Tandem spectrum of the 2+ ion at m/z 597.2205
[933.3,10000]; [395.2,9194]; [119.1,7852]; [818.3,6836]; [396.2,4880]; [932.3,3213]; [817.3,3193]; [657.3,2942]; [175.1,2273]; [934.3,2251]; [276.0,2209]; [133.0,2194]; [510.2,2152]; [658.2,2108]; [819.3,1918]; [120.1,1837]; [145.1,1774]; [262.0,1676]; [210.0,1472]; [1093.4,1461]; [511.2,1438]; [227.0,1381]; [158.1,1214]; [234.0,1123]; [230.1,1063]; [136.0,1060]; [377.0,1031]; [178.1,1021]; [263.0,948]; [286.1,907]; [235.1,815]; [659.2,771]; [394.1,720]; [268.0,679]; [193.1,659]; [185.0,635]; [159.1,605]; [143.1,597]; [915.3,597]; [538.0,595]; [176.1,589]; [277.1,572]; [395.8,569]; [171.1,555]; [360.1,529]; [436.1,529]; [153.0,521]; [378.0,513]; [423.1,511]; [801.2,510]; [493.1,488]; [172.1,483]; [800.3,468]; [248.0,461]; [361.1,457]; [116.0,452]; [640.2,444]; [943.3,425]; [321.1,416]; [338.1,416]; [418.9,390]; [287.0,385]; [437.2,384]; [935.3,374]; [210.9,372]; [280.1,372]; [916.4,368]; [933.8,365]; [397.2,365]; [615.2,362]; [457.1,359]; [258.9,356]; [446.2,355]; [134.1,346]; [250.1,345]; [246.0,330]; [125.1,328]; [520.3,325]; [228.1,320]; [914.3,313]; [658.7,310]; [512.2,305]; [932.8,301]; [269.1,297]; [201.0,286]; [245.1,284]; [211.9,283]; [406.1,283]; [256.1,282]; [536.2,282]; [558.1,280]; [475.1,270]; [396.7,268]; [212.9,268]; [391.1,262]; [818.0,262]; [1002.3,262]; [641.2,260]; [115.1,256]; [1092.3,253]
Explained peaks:
136.0: immonium Y
158.1: y1-NH3
175.1: y1
234.0: a2
262.0: b2
321.1: y2-NH3
338.1: y2
377.0: b3
395.2: y3
493.1: y4-NH3
510.2: y4
657.3: y5
817.3: y6
914.3: y7-H2O
915.3: y7-NH3
916.4: y7-NH3 M+1
932.3: y7
1092.3: y8
Interpretation: TC[+57.0215]DC[+57.0215]FDGYR (99%)
Modified residues: carbamidomethylation on C2 and carbamidomethylation on C4
Theoretical neutral mass: 1192.4277 Da
Observed mass: 1192.426 Da
Termini: one end was not made by the enzyme

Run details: Protein digestion was performed with trypsin. Ion dissociation was performed by HCD. The fragment scans are low resolution (about ±0.5 m/z).